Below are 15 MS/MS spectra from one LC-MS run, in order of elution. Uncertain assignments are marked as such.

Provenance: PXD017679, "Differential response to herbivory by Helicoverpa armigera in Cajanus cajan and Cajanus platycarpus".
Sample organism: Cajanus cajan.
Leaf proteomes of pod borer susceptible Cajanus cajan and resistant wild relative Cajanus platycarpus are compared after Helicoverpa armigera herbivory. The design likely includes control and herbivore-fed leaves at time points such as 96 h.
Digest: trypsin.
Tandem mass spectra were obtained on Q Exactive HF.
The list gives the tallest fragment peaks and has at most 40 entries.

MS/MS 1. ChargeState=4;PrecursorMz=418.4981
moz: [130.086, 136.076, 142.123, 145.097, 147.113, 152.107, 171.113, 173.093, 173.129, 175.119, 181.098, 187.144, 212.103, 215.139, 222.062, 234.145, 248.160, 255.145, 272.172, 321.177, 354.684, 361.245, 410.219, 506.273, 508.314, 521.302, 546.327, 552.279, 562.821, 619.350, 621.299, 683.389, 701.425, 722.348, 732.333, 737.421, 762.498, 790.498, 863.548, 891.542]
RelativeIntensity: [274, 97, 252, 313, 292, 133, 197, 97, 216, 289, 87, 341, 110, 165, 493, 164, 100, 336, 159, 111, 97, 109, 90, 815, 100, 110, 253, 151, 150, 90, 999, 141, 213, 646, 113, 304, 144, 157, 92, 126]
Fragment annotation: y1 +K = 147.113, y3 +TL = 361.245, y5 +GQ = 546.327, y6 +H = 683.389, y13^2 = 701.425, y1-NH3 = 130.086, b2-H2O = 181.098, a2 = 171.113
Peptide: PTAGPLRPVVHGQTLK
Estimated probability: 0.90
Modifications: none

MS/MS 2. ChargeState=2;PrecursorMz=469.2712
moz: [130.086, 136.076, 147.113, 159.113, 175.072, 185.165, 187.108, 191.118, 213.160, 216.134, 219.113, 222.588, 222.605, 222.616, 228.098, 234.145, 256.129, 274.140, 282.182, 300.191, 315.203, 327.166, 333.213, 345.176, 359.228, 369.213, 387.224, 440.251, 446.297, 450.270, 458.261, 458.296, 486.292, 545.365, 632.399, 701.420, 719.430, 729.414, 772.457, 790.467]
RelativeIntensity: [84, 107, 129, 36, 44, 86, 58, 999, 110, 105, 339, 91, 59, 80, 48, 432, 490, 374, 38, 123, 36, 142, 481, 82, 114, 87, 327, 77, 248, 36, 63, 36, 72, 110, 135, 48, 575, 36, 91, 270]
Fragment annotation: y1 +K = 147.113, y2 +S = 234.145, y3 +V = 333.213, y4 +I = 446.297, y5 +V = 545.365, y6 +S = 632.399, y7 +S = 719.430, y8 +A = 790.467, b2 +FA = 219.113, y1-NH3 = 130.086, y2-H2O = 216.134, y3-H2O = 315.203, y7-H2O = 701.420, y8-H2O = 772.457, y8-NH3^2 = 387.224, a2 = 191.118, int. SV-CO = 159.113, int. SS = 175.072, int. VI-CO = 185.165, int. SV = 187.108, int. VI = 213.160, int. SSV-H2O = 256.129, int. SSV = 274.140, int. SVI-H2O = 282.182, int. SVI = 300.191, int. ASSV = 345.176
Peptide: FASSVIVSK
Estimated probability: 0.99
Modifications: none

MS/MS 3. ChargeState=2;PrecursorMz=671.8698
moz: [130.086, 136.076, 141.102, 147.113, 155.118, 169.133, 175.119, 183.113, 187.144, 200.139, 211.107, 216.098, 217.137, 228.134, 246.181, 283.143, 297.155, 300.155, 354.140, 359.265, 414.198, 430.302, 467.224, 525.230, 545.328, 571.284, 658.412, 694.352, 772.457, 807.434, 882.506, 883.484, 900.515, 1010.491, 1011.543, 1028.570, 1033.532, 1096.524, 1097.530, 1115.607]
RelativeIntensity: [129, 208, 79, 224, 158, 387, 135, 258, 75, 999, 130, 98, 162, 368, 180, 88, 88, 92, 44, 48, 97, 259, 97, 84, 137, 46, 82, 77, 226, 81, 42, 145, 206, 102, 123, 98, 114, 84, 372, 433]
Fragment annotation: y1 +K = 147.113, y2 +V = 246.181, y3 +L = 359.265, y4 +A = 430.302, y5 +N[+0.9840] = 545.328, y6 +L = 658.412, y7 +N = 772.457, y8 +Q = 900.515, y9 +Q = 1028.570, y10 +S = 1115.607, b2 +NL = 228.134, b5 +SQQ = 571.284, y1-NH3 = 130.086, y8-NH3 = 883.484, y9-NH3 = 1011.543, b2-NH3 = 211.107, b3-H2O = 297.155, a2 = 200.139, int. SQ = 216.098, int. LN[+0.9840]A = 300.155, int. NLN[+0.9840]A = 414.198
Peptide: NLSQQNLN[+0.9840]ALVK
Estimated probability: 0.99
Modifications: deamidation on N8

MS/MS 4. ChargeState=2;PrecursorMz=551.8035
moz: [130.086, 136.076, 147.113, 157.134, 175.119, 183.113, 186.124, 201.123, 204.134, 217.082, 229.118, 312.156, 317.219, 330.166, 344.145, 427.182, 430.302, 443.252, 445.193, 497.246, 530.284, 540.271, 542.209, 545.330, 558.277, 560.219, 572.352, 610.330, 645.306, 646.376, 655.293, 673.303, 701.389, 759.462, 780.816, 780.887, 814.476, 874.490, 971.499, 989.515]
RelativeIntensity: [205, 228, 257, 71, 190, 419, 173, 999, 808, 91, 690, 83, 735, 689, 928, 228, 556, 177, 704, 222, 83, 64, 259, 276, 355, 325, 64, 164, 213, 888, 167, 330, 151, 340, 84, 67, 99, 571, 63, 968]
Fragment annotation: y1 +K = 147.113, y2 +G = 204.134, y3 +L = 317.219, y4 +L = 430.302, y5 +D = 545.330, y6 +T = 646.376, y7 +I = 759.462, y8 +D = 874.490, y9 +D = 989.515, b2 +ID = 229.118, b3 +D = 344.145, b5 +IT = 558.277, b6 +D = 673.303, y1-NH3 = 130.086, y2-H2O = 186.124, y9-H2O = 971.499, b5-H2O = 540.271, b6-H2O = 655.293, a2 = 201.123, a5 = 530.284, a6 = 645.306, int. TD = 217.082, int. DIT-H2O = 312.156, int. DIT = 330.166, int. ITDL = 443.252, int. DDIT = 445.193
Peptide: IDDITDLLGK
Estimated probability: 0.99
Modifications: none

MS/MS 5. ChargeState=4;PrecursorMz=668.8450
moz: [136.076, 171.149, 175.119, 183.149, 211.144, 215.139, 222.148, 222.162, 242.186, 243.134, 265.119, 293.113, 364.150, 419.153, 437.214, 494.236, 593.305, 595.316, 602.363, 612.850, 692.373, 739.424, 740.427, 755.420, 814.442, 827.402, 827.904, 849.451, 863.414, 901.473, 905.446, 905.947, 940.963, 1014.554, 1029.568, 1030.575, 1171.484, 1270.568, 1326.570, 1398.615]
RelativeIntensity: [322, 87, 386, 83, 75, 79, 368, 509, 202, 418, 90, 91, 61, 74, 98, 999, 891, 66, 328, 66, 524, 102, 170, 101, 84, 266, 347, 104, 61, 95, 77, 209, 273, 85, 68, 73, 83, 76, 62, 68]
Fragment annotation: y1 +R = 175.119, y3 +FD = 437.214, y4 +G = 494.236, y5 +V = 593.305, y6 +V = 692.373, b2 +IE = 243.134, b14^2 = 827.402, b16^2 +VG = 905.446, b17^2 +A = 940.963, a2 = 215.139, int. LK = 242.186, b14^2 M+1 = 827.904, b16^2 M+1 = 905.947
Peptide: IELKPGFLMEHDENVGAVVVGFDR picked at isotope +1
Estimated probability: 0.90
Modifications: none

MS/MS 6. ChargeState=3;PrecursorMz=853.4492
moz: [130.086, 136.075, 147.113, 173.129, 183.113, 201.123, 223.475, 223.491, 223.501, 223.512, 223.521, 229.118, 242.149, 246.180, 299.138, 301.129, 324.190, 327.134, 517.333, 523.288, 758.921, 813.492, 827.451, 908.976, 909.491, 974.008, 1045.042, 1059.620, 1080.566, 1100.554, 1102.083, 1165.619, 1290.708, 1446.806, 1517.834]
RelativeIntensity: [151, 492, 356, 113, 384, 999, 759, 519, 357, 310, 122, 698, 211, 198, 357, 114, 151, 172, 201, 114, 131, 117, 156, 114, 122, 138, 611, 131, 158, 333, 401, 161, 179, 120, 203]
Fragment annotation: y1 +K = 147.113, y2 +V = 246.180, y3^2 +V = 173.129, y5 +TA = 517.333, y9 = 1059.620, y14^2 = 758.921, y15^2 +H = 827.451, y16^2 +Y = 908.976, b2 +EV = 229.118, y1-NH3 = 130.086, b3-H2O = 324.190, b5-H2O = 523.288, a2 = 201.123, int. LQ = 242.149, int. YH = 301.129, imm Y = 136.075
Peptide: EVLQAAEYHAESGLKEWVTAVVK picked at isotope +1
Estimated probability: 0.90
Modifications: none

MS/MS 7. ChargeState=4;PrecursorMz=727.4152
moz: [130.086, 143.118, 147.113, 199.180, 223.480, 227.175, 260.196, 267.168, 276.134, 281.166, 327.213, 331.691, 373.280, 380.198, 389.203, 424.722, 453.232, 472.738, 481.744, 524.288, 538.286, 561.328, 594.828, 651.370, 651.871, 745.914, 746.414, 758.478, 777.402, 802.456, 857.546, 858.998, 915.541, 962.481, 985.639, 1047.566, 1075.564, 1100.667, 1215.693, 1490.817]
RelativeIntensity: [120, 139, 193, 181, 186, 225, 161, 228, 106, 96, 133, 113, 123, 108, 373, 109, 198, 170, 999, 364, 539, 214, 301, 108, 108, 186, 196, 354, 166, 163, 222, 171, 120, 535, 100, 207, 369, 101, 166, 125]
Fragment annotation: y1 +K = 147.113, y2 +L = 260.196, y3 +L = 373.280, y7 = 758.478, y8 +V = 857.546, y9 +K = 985.639, y10 +D = 1100.667, y11 +D = 1215.693, y13 +FQ = 1490.817, y13^2 = 745.914, y14^2 +L = 802.456, y15^2 +L = 858.998, y16^2 +I = 915.541, b3 +GLR = 327.213, b5 +PH = 561.328, b5^2 = 281.166, b6^2 +T = 331.691, b7 +D = 777.402, b7^2 = 389.203, b8^2 +A = 424.722, b9^2 +G = 453.232, b10 +G = 962.481, b10^2 = 481.744, b11 +I = 1075.564, b11^2 = 538.286, b12^2 +I = 594.828, b13^2 +L = 651.370, y1-NH3 = 130.086, b7-H2O^2 = 380.198, b10-H2O^2 = 472.738, a2 = 143.118, a11 = 1047.566, int. II-CO = 199.180, int. II = 227.175, int. FQ = 276.134, b13^2 M+1 = 651.871, y13^2 M+1 = 746.414
Peptide: GLRPHTDAGGIILLFQDDKVSGLQLLK picked at isotope +2
Estimated probability: 0.99
Modifications: none

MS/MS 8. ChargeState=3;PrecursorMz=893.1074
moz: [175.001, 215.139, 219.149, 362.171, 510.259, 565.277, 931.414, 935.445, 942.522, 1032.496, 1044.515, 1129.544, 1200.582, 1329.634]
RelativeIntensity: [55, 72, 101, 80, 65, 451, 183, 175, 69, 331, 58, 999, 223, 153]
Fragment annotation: y7 = 935.445, y8 +P = 1032.496, y9 +P = 1129.544, y9^2 = 565.277, y10 +A = 1200.582, y11 +E = 1329.634, b3 +VFD = 362.171, b9-H2O = 931.414, b10-H2O = 1044.515, a2 = 219.149, int. TI = 215.139, int. PPSEV = 510.259
Peptide: VFDVDSNATIATLEAPPSEVWQMR picked at isotope +1
Estimated probability: 0.90
Modifications: none

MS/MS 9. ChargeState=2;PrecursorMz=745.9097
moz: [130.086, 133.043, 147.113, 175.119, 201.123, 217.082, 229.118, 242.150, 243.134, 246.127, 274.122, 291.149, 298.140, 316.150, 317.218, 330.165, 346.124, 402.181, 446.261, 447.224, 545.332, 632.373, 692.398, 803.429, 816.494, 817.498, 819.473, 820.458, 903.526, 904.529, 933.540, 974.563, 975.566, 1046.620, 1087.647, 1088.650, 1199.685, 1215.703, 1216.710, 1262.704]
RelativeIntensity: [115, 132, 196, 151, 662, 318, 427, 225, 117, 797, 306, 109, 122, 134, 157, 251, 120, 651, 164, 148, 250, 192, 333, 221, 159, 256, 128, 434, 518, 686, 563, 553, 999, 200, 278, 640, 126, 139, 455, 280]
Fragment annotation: y1 +R = 175.119, y6 = 632.373, y8 +AL = 816.494, y9 +S = 903.526, y10 +A = 974.563, y11 +L = 1087.647, y12 +Q = 1215.703, b2 +C[+57.0215]L = 274.122, b3 +Q = 402.181, a1 = 133.043, a2 = 246.127, y8 M+1 = 817.498, y9 M+1 = 904.529, y10 M+1 = 975.566, y11 M+1 = 1088.650, y12 M+1 = 1216.710
Peptide: C[+57.0215]LQLASALSSLGIR picked at isotope +2
Estimated probability: 0.90
Modifications: carbamidomethylation on C1

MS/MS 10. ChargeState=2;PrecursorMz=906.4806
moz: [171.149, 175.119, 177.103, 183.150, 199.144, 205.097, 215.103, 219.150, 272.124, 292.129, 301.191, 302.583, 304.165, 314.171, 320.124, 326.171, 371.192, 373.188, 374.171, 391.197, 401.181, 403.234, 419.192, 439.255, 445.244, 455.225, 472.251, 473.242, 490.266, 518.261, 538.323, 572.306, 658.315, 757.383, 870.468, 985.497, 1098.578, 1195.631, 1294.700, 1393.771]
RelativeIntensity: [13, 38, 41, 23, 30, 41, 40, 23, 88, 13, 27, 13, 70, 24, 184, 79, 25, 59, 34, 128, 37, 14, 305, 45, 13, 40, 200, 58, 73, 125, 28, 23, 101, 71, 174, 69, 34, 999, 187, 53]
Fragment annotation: y1 +R = 175.119, y2 +E = 304.165, y4 +PA = 472.251, y6 +GE = 658.315, y7 +V = 757.383, y8 +L = 870.468, y9 +D = 985.497, y10 +L = 1098.578, y11 +P = 1195.631, y12 +V = 1294.700, y13 +V = 1393.771, y4-NH3 = 455.225, int. VV-CO = 171.149, int. VV = 199.144, int. PLD = 326.171, int. PLDL = 439.255, int. PLDLV = 538.323
Peptide: DRFVVPLDLVGEPAER
Estimated probability: 0.90
Modifications: none

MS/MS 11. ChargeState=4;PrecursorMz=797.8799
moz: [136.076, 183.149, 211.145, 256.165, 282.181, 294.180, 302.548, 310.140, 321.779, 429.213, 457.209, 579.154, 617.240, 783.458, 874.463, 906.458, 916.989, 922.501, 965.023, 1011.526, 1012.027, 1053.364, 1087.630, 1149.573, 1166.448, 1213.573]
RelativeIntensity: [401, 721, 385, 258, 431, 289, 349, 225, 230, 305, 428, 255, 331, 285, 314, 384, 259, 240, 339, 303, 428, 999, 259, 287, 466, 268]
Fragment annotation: y2 +FK = 294.180, y9 = 1213.573, y15^2 = 906.458, y17^2 +PL = 1011.526, b9 = 1053.364, b10 +I = 1166.448, y9-CH4SO = 1149.573, y15-CH4SO^2 = 874.463, b3-H2O = 310.140, b4-H2O = 457.209, b5-H2O = 617.240, int. IP-CO = 183.149, int. IP = 211.145, int. LAA = 256.165, int. PLA = 282.181, imm Y = 136.076, y17^2 M+1 = 1012.027
Peptide: EPTFC[+57.0215]MGDDIPLAALSQKPHM[+15.9949]LFDYFK picked at isotope +1
Estimated probability: 0.60
Next best: other 0.40

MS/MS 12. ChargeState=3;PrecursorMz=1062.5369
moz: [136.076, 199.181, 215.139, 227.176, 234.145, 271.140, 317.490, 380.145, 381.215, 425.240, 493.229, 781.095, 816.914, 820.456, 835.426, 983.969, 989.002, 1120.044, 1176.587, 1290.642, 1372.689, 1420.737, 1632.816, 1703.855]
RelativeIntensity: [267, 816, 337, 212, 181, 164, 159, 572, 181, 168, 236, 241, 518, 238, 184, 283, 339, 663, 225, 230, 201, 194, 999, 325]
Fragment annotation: y2 +SK = 234.145, y3 +F = 381.215, y7 = 820.456, y12 = 1420.737, y14 +PD = 1632.816, y14^2 = 816.914, y15 +A = 1703.855, y18^2 +SSV = 989.002, y20^2 +FD = 1120.044, y21^2 +L = 1176.587, y23^2 +LD = 1290.642, b2 +IL = 227.176, b4-H2O = 425.240, a2 = 199.181, int. TL = 215.139, int. SEY = 380.145, int. LSEY = 493.229, imm Y = 136.076
Peptide: ILSEYLDLFDSSVAPDESRVEPQTLFSK
Estimated probability: 0.90
Modifications: none

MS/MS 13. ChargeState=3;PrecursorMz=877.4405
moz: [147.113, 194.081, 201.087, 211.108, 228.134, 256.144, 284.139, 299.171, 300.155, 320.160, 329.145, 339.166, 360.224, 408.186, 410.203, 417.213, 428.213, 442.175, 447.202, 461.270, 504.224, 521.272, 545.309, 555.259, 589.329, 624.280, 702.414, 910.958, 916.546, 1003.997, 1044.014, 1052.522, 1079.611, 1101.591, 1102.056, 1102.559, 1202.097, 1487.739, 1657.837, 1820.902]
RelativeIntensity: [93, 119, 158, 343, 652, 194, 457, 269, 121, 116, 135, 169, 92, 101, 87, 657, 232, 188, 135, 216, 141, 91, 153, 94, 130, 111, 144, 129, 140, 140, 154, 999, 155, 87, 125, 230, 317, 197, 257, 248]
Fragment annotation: y1 +K = 147.113, y3 +NV = 360.224, y4 +T = 461.270, y5 +Q = 589.329, y6 +L = 702.414, y8 +TL = 916.546, y9 +Y = 1079.611, y12 +EQE[+21.9819] = 1487.739, y14 +GI = 1657.837, y15 +Y = 1820.902, y15^2 = 910.958, y16^2 +W = 1003.997, y17^2 +P = 1052.522, y18^2 +V = 1102.056, y20^2 +AE = 1202.097, b2 +VQ = 228.134, b3 +A = 299.171, b4 +E = 428.213, y17-NH3^2 = 1044.014, b2-NH3 = 211.108, b4-H2O = 410.203, int. AE = 201.087, int. PW-CO = 256.144, int. PW = 284.139, int. AEV = 300.155, int. QAE = 329.145, int. PWY = 447.202, int. PWYG = 504.224, y18^2 M+1 = 1102.559
Peptide: VQAEVPWYGIEQEYTLLQTNVK plus a sodium ion in place of a proton (+21.982 Da), site not determined
Estimated probability: 0.90

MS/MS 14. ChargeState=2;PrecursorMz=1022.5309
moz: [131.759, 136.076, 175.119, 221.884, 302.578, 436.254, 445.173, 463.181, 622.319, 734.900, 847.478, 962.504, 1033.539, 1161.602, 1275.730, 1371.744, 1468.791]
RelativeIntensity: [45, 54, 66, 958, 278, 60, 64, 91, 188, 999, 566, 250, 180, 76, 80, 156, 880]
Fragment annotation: y1 +R = 175.119, y7 = 847.478, y8 +N[+0.9840] = 962.504, y9 +A = 1033.539, y10 +Q = 1161.602, y12 +PL = 1371.744, y13 +P = 1468.791, y13^2 = 734.900, b4 = 463.181, b4-H2O = 445.173, int. PPLQ = 436.254, int. PPLQAN[+0.9840] = 622.319
Peptide: EGFELPPLQAN[+0.9840]GLNFLQR
Estimated probability: 0.90
Modifications: deamidation on N11

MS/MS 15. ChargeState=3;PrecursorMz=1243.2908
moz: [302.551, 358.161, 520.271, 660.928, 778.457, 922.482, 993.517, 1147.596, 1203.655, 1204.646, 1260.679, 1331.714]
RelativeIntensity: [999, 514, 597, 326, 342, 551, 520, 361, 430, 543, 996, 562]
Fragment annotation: y5 = 520.271, y9 = 922.482, y10 +A = 993.517, y12 +PL = 1203.655, y13 +G = 1260.679, y14 +A = 1331.714, b3 +VEE = 358.161
Peptide: VEEISQTIDSQNFTVQNSVQFAGPLATTSISTNAK picked at isotope +2
Estimated probability: 0.60
Next best: other 0.40